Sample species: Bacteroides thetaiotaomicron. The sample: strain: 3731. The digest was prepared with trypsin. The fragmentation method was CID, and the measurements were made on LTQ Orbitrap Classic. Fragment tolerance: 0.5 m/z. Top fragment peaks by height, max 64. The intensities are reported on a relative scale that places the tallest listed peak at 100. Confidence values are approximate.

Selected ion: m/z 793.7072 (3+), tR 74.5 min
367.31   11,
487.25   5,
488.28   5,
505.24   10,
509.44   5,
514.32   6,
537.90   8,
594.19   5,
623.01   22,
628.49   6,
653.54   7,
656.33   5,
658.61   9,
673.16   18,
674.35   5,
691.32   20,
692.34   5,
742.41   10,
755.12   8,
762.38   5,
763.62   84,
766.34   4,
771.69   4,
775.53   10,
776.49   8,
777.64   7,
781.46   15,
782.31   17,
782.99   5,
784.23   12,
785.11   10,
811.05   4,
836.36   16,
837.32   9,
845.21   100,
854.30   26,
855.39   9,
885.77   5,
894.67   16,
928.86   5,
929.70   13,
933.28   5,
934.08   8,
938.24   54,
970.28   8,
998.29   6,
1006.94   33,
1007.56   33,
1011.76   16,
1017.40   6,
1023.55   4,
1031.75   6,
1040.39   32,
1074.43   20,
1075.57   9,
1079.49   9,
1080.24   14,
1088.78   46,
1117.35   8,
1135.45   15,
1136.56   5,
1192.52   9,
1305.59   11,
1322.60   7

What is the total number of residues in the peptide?
Its length is 22 residues.

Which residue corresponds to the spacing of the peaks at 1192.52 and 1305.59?
Gap of 113.07 observed, consistent with residue mass 113.08 for leucine or isoleucine (L/I).

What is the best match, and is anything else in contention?
DGQGFSVYPLAGIGM(+15.99)QNNFYGK
Assignment confidence: very high
Also possible: none found

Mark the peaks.
ion	m/z
y3	367.31
b5-H2O	487.25
b5	505.24
y8²⁺	509.44
y4	514.32
y9²⁺	537.90
y10²⁺	594.19
y11²⁺	623.01
b13²⁺	653.54
y12²⁺	658.61
b7	691.32
b7+i	692.34
y6	742.41
y14²⁺	763.62
b8-H2O	836.36
y15²⁺	845.21
b8	854.30
b8+i	855.39
y16²⁺	894.67
y17²⁺	938.24
b19²⁺	1006.94
y18²⁺	1011.76
y8	1017.40
y19²⁺	1040.39
y9	1074.43
y9+i	1075.57
b20-H2O²⁺	1079.49
b20²⁺	1088.78
b11	1135.45
b11+i	1136.56
b12	1192.52
b13	1305.59

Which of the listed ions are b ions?
b5, b7, b8, b11, b12, b13, b19 and b20.

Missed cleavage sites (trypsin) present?
There are none.

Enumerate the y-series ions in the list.
y3, y4, y6, y8, y9, y10, y11, y12, y14, y15, y16, y17, y18 and y19.